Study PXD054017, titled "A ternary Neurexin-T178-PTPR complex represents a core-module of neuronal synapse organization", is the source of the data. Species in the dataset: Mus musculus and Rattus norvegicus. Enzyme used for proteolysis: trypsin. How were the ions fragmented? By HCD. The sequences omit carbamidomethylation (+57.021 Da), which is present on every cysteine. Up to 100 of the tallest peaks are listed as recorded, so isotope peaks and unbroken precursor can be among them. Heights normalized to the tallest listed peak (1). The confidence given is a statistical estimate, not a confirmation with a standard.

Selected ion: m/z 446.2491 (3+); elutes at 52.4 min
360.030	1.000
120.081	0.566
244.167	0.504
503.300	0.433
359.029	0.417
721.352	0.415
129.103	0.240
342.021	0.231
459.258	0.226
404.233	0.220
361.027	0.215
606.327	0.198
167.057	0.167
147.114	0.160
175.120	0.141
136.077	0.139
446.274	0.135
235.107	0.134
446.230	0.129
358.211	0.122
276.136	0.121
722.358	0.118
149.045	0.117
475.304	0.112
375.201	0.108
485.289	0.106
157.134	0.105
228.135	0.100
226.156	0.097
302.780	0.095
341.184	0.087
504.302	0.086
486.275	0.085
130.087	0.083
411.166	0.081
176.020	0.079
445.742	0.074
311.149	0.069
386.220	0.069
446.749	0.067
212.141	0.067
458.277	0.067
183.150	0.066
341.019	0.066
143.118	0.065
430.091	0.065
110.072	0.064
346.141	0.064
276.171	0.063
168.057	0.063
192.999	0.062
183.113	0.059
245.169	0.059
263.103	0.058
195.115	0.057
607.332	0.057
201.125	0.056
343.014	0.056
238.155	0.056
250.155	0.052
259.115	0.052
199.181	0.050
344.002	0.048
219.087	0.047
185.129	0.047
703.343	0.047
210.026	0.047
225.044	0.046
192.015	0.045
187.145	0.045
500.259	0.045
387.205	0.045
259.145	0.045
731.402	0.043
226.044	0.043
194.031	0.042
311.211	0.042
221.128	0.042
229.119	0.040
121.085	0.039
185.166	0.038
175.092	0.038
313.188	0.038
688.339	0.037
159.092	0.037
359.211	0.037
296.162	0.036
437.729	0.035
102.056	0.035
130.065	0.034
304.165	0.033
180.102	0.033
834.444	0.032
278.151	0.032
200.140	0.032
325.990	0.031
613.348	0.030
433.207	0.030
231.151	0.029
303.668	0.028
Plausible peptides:
  KFQVLDFTNPK (secure)
Modified residues: none | Precursor mass error: +5.1 ppm | Bonds covered: 9 of 10 | Precursor neutral mass: 1335.725 Da
Ions assigned: 120.081 -> immonium F | 244.167 -> y_2 | 503.300 -> b_4 | 721.352 -> y_6 | 129.103 -> y_1-H2O | 459.258 -> y_4 | 404.233 -> b_3 | 606.327 -> y_5 | 147.114 -> y_1 | 358.211 -> y_3 | 722.358 -> y_6 isotope | 475.304 -> a_4 | 375.201 -> int(FQV) | 485.289 -> b_4-H2O | 226.156 -> y_2-H2O | 341.184 -> y_3-NH3 | 504.302 -> b_4 isotope | 486.275 -> b_4-NH3 | 130.087 -> y_1-NH3 | 386.220 -> b_3-H2O | 276.171 -> b_2 | 245.169 -> y_2 isotope | 607.332 -> y_5 isotope | 703.343 -> y_6-H2O | 387.205 -> b_3-NH3 | 259.145 -> b_2-NH3 | 731.402 -> b_6 | 221.128 -> y_4-H2O^2+ | 121.085 -> immonium F isotope | 834.444 -> y_7 | 303.668 -> y_5^2+